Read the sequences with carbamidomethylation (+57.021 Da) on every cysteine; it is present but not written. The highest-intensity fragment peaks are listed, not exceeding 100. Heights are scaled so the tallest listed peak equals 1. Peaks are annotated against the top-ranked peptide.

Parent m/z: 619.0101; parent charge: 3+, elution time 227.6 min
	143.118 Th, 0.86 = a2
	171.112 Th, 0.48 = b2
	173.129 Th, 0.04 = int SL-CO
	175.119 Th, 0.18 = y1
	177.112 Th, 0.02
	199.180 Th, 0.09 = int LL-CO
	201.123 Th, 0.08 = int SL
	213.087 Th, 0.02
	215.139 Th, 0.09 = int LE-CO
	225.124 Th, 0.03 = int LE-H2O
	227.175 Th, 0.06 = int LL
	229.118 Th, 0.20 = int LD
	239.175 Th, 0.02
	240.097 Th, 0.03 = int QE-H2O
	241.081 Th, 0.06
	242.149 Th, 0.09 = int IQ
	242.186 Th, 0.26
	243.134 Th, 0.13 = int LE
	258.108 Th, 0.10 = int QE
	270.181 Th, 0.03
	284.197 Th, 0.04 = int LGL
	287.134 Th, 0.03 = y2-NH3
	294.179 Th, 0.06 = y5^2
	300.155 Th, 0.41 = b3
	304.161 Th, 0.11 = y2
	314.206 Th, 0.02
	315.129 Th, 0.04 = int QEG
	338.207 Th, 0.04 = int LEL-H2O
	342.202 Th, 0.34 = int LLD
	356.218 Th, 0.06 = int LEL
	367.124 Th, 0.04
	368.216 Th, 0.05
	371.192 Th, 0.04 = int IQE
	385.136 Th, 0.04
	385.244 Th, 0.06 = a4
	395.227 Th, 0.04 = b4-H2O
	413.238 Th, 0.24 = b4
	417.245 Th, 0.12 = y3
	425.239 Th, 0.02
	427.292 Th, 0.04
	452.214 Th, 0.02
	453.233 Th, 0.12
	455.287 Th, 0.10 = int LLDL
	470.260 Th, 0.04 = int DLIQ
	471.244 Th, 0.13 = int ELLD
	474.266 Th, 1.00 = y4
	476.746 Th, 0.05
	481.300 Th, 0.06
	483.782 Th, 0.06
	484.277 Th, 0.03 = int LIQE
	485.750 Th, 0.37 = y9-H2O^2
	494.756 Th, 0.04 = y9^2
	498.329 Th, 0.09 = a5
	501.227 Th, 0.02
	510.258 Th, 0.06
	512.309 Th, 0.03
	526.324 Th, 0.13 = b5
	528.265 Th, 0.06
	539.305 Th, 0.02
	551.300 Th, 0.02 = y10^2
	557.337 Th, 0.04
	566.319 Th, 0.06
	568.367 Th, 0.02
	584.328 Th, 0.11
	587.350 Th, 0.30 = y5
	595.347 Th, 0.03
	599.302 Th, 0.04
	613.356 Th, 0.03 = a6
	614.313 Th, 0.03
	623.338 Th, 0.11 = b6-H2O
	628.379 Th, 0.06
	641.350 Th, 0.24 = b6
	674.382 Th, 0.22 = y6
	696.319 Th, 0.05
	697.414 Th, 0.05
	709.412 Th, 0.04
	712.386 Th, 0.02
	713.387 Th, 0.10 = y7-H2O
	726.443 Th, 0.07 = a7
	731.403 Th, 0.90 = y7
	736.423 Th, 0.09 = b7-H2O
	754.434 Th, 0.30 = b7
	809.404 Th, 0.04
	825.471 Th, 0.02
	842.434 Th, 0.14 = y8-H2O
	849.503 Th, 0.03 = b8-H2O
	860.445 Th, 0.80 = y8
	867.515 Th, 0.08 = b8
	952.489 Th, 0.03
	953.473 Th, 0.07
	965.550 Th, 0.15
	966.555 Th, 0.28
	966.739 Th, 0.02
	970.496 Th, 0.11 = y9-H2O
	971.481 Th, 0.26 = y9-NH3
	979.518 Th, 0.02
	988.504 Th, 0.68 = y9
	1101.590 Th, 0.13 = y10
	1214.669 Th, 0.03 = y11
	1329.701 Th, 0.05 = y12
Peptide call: GLELLDLIQEGSLGLER
Probability: 0.99
Molecular formula: C81H139N21O28
Theoretical neutral mass: 1854.0098 Da
Precursor error: -0.7 ppm
Bond coverage: 15 of 16
Stretches of unproven order: G1-L2

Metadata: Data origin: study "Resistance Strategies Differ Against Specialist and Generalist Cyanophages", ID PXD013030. The sample: organism: Synechococcus; treatment: uninfected. The digestion used trypsin. How were the spectra acquired? On Q Exactive, using HCD.